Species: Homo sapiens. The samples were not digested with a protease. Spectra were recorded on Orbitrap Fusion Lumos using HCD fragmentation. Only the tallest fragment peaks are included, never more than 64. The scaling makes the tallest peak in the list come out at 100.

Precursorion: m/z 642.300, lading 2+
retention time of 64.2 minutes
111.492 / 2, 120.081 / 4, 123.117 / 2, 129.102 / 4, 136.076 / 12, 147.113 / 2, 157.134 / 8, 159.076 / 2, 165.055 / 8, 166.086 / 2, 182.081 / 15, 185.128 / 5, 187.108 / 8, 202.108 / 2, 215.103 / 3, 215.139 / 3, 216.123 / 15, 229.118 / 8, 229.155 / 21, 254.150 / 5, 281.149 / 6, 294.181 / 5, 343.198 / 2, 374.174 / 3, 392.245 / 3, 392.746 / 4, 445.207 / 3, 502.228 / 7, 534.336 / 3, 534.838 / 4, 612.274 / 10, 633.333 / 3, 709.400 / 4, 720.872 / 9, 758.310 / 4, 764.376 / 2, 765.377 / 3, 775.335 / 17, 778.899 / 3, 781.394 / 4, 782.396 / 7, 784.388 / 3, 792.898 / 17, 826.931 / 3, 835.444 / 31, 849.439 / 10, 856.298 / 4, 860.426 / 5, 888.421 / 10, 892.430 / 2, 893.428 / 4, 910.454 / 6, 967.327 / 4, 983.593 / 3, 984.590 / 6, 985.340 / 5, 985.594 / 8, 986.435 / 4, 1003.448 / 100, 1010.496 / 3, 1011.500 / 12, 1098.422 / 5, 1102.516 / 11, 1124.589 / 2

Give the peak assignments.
{"immonium Y": 136.08, "y1": 182.08, "y2": 281.15, "b8^2": 502.23, "b5": 612.27, "b6-NH3": 758.31, "b6": 775.34, "a7": 860.43, "b7": 888.42, "b8": 1003.45, "b9": 1102.52}

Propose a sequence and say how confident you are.
NPREDYLDVY
Conf.: confident, 99%
Close rivals: nothing close

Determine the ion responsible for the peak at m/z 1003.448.
m/z 1003.448 corresponds to b8, i.e. the first 8 residues (NPREDYLD), charge 1+.

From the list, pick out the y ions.
y1 and y2.

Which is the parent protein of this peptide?
Complement factor B (CFB, P00751), residues 417 to 426.

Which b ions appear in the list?
b5, b6, b7, b8 and b9.